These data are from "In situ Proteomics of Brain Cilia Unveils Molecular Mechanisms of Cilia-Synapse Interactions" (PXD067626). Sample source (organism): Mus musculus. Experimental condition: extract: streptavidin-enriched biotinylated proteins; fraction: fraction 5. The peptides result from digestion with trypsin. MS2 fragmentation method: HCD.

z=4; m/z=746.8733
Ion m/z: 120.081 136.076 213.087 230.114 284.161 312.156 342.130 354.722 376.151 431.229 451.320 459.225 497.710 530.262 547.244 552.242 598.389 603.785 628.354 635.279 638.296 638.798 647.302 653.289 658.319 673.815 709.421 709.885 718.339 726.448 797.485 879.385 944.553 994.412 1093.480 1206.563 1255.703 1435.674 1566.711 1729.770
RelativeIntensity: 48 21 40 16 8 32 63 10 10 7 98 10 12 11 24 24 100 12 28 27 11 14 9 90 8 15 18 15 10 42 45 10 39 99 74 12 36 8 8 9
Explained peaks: 451.320 y1 +K(tmtpro); 598.389 y2 +F; 726.448 y3 +Q; 797.485 y4 +A; 944.553 y5 +F; 1255.703 y8 +PDV; 628.354 y8++; 709.885 y9++ +Y; 552.242 b5; 653.289 b6 +T; 879.385 b8 +PE; 994.412 b9 +D; 497.710 b9++; 1093.480 b10 +V; 547.244 b10++; 1206.563 b11 +L; 603.785 b11++; 647.302 b12++ +S; 1435.674 b14 +AA; 718.339 b14++; 1566.711 b15 +M; 1729.770 b16 +Y; 709.421 y3-NH3; 635.279 b6-H2O; 638.296 b12-H2O++; 673.815 b13-H2O++; 213.087 int. PD; 230.114 int. SAA; 312.156 int. PDV; 342.130 int. PED; 376.151 int. YPD; 459.225 int. PDVF; 530.262 int. PDVFA; 658.319 int. PDVFAQ; 120.081 imm(F); 136.076 imm(Y); 638.798 b12-H2O++ M+1
Best candidate: HGEEVTPEDVLSAAMYPDVFAQFK(tmtpro) (0.99)
PTMs: a TMTpro tag on K24
Elemental formula: C129[13C]7H203N29[15N]2O42S
Monoisotopic mass: 2983.4598 Da
Intensity explained: 98%
Bonds covered: 15 of 23
Residues the ladder does not order: H1-V5, P7-E8, P17-V19